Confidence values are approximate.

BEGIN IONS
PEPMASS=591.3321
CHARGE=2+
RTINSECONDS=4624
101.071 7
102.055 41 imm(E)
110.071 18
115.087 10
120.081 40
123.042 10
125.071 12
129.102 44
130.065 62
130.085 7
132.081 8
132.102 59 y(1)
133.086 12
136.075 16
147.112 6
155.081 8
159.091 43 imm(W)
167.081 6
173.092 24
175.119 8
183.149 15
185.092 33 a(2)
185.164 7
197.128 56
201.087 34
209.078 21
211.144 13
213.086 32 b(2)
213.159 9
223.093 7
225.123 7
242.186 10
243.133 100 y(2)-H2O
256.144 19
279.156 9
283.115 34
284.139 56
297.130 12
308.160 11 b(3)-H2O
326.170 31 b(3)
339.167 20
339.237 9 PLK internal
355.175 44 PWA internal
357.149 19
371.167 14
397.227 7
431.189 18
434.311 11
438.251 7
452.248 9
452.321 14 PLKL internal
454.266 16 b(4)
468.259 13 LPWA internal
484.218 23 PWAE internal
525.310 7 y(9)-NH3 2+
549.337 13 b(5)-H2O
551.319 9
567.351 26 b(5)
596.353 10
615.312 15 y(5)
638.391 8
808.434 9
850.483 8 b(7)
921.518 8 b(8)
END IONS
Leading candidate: DPLKLPWAEL
Certainty: 0.99
Also possible: none close
PTMs: none
Formula: C57H88N12O15
Monoisotopic mass: 1180.6492 Da
Error: +0.4 ppm
Bonds covered: 7 of 9
Termini: one end was not made by the enzyme

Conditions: The sample was sourced from Arabidopsis thaliana. Immunoprecipitation-mass spectrometry was used to identify proteins interacting with the receptor-like kinase FERONIA in Arabidopsis, using FER-GFP transgenic plants. A control pull-down was compared with FER-GFP pull-downs at 0 h and 6 h. Sample conditions: genotype: FER-GFP transgenic; treatment: FER-GFP pull-down. Enzymatic digestion was performed using trypsin. Run on Q Exactive Plus, fragmented with HCD.